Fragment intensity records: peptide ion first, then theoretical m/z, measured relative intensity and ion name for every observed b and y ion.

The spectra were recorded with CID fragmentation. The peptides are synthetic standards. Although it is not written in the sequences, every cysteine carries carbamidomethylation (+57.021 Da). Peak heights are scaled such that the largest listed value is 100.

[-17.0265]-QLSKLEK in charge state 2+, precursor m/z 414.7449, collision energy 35
[147.11,54](y1) [225.12,9](b2) [259.17,10](y4++) [276.16,31](y2) [277.17,5](b5++)
[302.69,44](y5++) [312.16,12](b3) [359.23,5](y6++) [389.24,100](y3) [440.25,20](b4)
[517.33,22](y4) [553.33,52](b5) [604.37,23](y5) [682.38,99](b6)

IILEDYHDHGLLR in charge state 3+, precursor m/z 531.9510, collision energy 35
[227.18,7](b2) [505.76,3](y8++) [563.28,4](y9++) [627.80,8](y10++) [684.34,100](y11++)
[740.88,7](y12++)

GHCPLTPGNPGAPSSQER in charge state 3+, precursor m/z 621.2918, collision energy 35
[304.16,1](y2) [333.66,1](b6++) [352.17,21](y6++) [355.12,2](b3) [387.69,3](y7++)
[432.22,2](y3) [464.73,71](y9++) [467.71,16](b9++) [516.24,5](b10++) [519.25,3](y4)
[521.75,3](y10++) [544.75,11](b11++) [550.26,2](y11++) [565.26,5](b5) [580.27,100](b12++)
[598.79,47](y12++) [606.28,10](y5) [649.31,9](y13++) [666.30,24](b6) [672.31,2](b14++)
[703.34,75](y6) [715.83,1](b15++) [754.38,3](y15++) [774.37,7](y7) [820.38,2](b8)
[831.40,6](y8) [834.39,2](y16++) [844.38,1](b17++) [928.45,12](y9) [934.42,23](b9)
[1159.53,7](b12)

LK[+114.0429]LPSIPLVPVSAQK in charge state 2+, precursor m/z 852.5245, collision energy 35
[356.23,15](b2) [433.24,3](y4) [469.31,44](b3) [488.81,2](b8++) [629.36,42](y6)
[653.40,5](b5) [674.91,8](y13++) [728.43,4](y7) [766.48,47](b6) [779.47,1](b14++)
[795.98,9](y14++) [938.57,75](y9) [976.62,2](b8) [1051.65,5](y10) [1075.69,28](b9)
[1138.68,3](y11) [1235.74,100](y12) [1271.81,2](b11) [1348.82,28](y13) [1429.88,1](b13)

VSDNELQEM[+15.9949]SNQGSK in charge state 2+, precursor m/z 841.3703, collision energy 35
[291.17,13](y3) [416.18,4](b4) [419.22,10](y4) [533.27,16](y5) [545.22,15](b5)
[569.26,3](y10++) [620.30,54](y6) [658.30,20](b6) [690.81,13](y12++) [748.32,15](y13++)
[767.34,56](y7) [786.36,23](b7) [791.84,19](y14++) [896.38,100](y8) [915.41,14](b8)
[1024.44,95](y9) [1062.44,16](b9) [1137.52,64](y10) [1149.47,6](b10) [1263.52,7](b11)
[1266.56,13](y11) [1380.61,4](y12) [1391.57,17](b12) [1448.60,4](b13) [1495.63,2](y13)
[1535.63,6](b14)